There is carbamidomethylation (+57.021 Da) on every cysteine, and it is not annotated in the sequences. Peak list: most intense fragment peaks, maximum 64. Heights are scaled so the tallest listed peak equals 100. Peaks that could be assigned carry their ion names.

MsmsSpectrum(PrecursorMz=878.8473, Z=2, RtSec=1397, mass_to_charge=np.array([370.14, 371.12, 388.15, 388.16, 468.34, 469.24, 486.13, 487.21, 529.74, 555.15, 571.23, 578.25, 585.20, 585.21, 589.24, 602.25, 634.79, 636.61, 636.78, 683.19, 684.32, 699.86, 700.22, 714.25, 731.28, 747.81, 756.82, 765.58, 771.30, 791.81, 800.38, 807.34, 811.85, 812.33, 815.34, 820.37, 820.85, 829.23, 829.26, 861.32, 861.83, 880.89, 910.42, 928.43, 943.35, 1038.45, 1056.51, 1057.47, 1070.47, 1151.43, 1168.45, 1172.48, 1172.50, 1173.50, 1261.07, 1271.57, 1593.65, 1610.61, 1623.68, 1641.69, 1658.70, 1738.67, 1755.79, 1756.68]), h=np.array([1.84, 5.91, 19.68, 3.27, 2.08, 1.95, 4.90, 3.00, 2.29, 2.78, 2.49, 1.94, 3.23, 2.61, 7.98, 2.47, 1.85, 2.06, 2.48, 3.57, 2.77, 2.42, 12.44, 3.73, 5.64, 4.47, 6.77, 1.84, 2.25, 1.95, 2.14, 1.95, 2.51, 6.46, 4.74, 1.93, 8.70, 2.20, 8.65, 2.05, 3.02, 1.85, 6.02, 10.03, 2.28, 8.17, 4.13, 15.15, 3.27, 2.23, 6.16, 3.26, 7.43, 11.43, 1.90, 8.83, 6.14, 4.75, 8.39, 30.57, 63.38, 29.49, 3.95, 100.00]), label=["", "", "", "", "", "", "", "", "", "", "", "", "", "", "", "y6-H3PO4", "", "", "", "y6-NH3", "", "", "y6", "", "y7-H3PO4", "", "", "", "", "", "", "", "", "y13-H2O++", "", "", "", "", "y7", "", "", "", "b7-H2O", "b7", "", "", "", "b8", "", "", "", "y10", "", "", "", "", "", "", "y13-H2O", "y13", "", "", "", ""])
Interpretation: DY[Phospho]LLLVMEGT[Phospho]DDGR 0.90
Chemical formula: C68H111N17O31P2S | Calculated mass: 1755.6828 Da | Mass error: -1.6 ppm | Share of listed intensity explained: 22% | Bond coverage: 4 of 13 | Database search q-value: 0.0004 | Source protein: Adipocyte plasma membrane-associated protein (APMAP, Q9HDC9) | Precursor neutral mass: 1755.680 Da | Order taken from the database: Y2-L4, L5-M7, G9-R14

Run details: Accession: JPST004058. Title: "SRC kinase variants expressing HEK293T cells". Species of origin: Homo sapiens. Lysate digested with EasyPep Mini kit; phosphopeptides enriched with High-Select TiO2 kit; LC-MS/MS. Sample details: strain: HEK293T; material: cell lysate; extract: TiO2 phosphopeptide enrichment. Peptides were produced with trypsin as the protease.